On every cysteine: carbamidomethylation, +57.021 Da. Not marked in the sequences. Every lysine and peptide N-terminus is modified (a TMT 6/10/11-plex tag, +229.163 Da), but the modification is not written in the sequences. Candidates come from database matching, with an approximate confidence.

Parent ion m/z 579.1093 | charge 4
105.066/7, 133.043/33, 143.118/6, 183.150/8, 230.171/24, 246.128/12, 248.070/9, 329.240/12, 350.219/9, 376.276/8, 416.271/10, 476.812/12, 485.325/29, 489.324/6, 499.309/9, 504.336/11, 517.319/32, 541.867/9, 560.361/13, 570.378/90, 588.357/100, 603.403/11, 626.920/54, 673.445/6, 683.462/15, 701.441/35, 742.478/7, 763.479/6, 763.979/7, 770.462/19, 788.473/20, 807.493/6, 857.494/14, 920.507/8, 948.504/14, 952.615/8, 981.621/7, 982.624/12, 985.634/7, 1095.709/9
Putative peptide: VSTALSCLLGLPLRVQK
Conf.: 99%
Elemental formula: C98[13C]8H187N25[15N]2O27S; Theoretical neutral mass: 2312.4020 Da; Mass error: +2.7 ppm; Matched intensity: 86%; Backbone bonds with an ion: 14 of 16; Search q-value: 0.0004; Protein: RNA 3'-terminal phosphate cyclase (RtcA, Q9D7H3); Order not fixed by the main ion series: P12-R14
Interpreted peaks: y1 376.276, y2 504.336, y3 603.403, y6++ 485.325, y7++ 541.867, y8++ 570.378, y9++ 626.920, y10++ 683.462, y11++ 763.479, b1 329.240, b2 416.271, b3 517.319, b4 588.357, b5 701.441, b6 788.473, b7 948.504, y4-NH3 742.478, y6-NH3 952.615, y6-NH3++ 476.812, b3-H2O 499.309, b6-H2O 770.462, a3 489.324, a4 560.361, a5 673.445, a7 920.507, int. SC 248.070, immonium C(cam) 133.043, tag ion 230.171, y11++ isotope 763.979

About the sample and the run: The sample derives from Mus musculus. Sample conditions: strain: C3H/10T1/2; material: cell lysate; extract: 4xS1m aptamer RNA pulldown, RNase A eluate. Protein digestion was performed with trypsin. Instrument: LTQ Orbitrap Elite (fragmentation by HCD).